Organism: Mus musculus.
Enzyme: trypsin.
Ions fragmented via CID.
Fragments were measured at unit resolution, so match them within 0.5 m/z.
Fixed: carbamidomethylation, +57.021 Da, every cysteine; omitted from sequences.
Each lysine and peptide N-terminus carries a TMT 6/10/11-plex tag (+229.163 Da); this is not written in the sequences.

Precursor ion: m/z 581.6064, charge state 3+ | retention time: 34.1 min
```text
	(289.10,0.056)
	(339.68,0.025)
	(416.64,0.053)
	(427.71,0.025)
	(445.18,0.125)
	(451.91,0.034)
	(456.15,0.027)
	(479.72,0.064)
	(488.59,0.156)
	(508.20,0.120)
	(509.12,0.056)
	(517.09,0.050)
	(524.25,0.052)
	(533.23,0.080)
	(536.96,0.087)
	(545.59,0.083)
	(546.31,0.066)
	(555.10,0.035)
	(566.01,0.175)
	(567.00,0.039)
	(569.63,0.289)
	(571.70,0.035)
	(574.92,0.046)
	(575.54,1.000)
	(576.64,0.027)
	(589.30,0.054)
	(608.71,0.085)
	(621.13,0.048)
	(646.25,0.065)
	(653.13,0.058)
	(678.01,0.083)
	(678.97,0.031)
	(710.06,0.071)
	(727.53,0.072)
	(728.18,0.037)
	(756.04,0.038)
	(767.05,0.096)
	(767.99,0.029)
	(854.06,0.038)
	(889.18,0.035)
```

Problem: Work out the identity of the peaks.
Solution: [(289.10, "y3"), (451.91, "y4"), (566.01, "y6"), (653.13, "y7"), (710.06, "y8"), (767.05, "y9"), (854.06, "y10"), (427.71, "y10++"), (456.15, "y11++"), (533.23, "y13++"), (621.13, "b4"), (678.01, "b5"), (889.18, "b8"), (445.18, "b8++"), (488.59, "b9++"), (517.09, "b10++"), (545.59, "b11++"), (646.25, "b14++"), (508.20, "b10-H2O++"), (608.71, "b13-H2O++"), (536.96, "b11-H2O++ or b11-NH3++"), (575.54, "precursor-H2O+++"), (567.00, "y6 isotope"), (678.97, "b5 isotope"), (767.99, "y9 isotope")]

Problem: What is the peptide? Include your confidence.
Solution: GGNYGPGGSGGSGGYGGR
Match probability: 99%

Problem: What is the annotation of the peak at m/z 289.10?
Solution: mz=289.10; ion=y3; description=the last 3 residues (GGR), charge 1+